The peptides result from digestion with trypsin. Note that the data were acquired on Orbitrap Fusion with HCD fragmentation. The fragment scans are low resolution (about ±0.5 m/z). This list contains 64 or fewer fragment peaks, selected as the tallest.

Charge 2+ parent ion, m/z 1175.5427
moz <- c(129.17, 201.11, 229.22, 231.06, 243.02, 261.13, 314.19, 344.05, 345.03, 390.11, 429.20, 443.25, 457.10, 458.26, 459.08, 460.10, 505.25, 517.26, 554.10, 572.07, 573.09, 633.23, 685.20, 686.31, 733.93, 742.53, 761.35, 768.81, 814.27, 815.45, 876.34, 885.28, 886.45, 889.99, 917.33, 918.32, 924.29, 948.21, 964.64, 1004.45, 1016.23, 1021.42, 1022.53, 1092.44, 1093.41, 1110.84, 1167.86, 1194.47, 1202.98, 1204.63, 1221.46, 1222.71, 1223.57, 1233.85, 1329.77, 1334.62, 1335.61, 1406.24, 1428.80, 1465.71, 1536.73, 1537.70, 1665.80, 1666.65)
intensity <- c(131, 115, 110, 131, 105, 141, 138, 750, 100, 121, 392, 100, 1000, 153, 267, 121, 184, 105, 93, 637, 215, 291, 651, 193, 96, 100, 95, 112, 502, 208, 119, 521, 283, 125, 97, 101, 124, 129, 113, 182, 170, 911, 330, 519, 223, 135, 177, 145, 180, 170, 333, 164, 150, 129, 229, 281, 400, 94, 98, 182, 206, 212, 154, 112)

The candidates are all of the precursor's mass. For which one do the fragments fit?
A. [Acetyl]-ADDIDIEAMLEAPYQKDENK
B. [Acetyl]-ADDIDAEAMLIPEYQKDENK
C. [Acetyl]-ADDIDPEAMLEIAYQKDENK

Select A ([Acetyl]-ADDIDIEAMLEAPYQKDENK). Count the b and y ions that match: 25 for A, 12 for B and 12 for C.

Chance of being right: 99%
Peak identities: 457.10 b4 | 1021.42 y8 | 344.05 b3 | 685.20 b6 | 572.07 b5 | 885.28 b8 | 1092.44 y9 | 814.27 b7 | 429.20 a4 | 1221.46 y10 | 1022.53 y8 isotope | 633.23 y5 | 886.45 b8 isotope | 1334.62 y11 | 1093.41 y9 isotope | 573.09 b5 isotope | 1537.70 y13 isotope | 815.45 b7 isotope | 1536.73 y13 | 686.31 b6 isotope | 505.25 y4 | 1004.45 y8-17 or y17^2 | 1465.71 y12 | 1016.23 b9 | 1665.80 y14 | 458.26 b4 isotope | 261.13 y2 | 889.99 y15^2 | 924.29 y7 | 390.11 y3 | 201.11 a2 | 768.81 y13^2 | 1666.65 y14 isotope | 243.02 y2-18 | 761.35 y6 | 554.10 b5-18